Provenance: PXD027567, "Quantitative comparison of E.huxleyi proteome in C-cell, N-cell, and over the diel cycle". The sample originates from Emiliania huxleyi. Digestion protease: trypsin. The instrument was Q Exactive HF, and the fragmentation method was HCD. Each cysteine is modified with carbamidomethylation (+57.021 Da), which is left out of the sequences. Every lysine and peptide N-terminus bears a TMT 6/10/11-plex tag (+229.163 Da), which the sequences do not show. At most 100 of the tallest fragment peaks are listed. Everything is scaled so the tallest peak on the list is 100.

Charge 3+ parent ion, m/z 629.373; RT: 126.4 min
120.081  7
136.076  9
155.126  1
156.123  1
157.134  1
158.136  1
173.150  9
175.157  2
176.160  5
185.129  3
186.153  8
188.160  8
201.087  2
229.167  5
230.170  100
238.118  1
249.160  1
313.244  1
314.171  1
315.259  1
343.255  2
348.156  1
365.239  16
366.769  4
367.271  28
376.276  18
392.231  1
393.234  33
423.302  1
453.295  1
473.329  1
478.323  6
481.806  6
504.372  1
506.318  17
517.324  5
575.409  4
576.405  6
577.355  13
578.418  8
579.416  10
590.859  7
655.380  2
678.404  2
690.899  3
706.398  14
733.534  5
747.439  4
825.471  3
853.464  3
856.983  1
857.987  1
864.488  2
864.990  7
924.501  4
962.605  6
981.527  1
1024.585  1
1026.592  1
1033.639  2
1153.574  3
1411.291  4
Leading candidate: YLAEFAGGDKK (0.99)
Modified residues: only the fixed ones
Monoisotopic mass: 1885.0918 Da
Bonds covered: 9 of 10
Order not fixed by the main ion series: G8-D9
Fragment assignments:
- 120.081: imm F
- 136.076: imm Y
- 157.134: int(LA-CO)
- 185.129: int(LA)
- 201.087: int(AE)
- 230.170: cleaved tag
- 314.171: int(LAE)
- 348.156: int(AEF)
- 365.239: a1
- 367.271: y2++
- 376.276: y1
- 393.234: b1
- 453.295: y4++
- 478.323: a2
- 481.806: y5++
- 506.318: b2
- 517.324: y6++
- 577.355: b3
- 590.859: y7++
- 655.380: y8++
- 678.404: a4
- 690.899: y9++
- 706.398: b4
- 733.534: y2
- 747.439: y10++
- 825.471: a5
- 853.464: b5
- 924.501: b6
- 962.605: y5
- 981.527: b7
- 1033.639: y6
- 1153.574: b9